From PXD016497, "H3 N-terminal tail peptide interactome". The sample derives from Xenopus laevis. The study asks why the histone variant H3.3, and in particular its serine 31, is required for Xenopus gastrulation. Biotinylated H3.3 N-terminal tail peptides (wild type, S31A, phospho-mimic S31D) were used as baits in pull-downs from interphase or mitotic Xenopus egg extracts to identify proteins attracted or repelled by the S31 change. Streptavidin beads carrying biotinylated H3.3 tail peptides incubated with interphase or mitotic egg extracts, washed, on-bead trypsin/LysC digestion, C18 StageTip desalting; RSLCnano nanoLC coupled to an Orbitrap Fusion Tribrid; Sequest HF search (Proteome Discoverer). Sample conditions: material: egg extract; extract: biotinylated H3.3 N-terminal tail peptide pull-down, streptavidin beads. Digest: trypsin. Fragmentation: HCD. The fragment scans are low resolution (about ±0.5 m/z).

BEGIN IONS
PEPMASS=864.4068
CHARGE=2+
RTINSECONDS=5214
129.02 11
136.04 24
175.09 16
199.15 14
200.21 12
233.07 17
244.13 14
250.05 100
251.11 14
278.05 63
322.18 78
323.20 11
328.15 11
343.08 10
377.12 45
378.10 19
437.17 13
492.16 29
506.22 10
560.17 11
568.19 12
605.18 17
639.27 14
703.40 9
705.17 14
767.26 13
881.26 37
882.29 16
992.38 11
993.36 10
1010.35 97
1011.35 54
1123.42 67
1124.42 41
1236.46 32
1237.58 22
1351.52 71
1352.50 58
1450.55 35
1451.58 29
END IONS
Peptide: NYVDLIENQAMDFR, confident
Monoisotopic mass: 1726.7985 Da; Mass error: +0.3 ppm; Explained intensity: 85%; Backbone bonds with an ion: 12 of 13; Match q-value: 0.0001; Observed mass: 1726.799 Da
Identified fragments: {"175.09": "y1 +R", "322.18": "y2 +F", "437.17": "y3 +D", "568.19": "y4 +M", "639.27": "y5 +A", "767.26": "y6 +Q", "881.26": "y7 +N", "1010.35": "y8 +E", "506.22": "y8^2+", "1123.42": "y9 +I", "1236.46": "y10 +L", "1351.52": "y11 +D", "1450.55": "y12 +V", "278.05": "b2 +NY", "377.12": "b3 +V", "492.16": "b4 +D", "605.18": "b5 +L", "992.38": "y8-18", "250.05": "a2", "136.04": "immonium Y", "882.29": "y7 iso1", "1011.35": "y8 iso1", "1124.42": "y9 iso1", "1237.58": "y10 iso1", "1352.50": "y11 iso1", "1451.58": "y12 iso1"}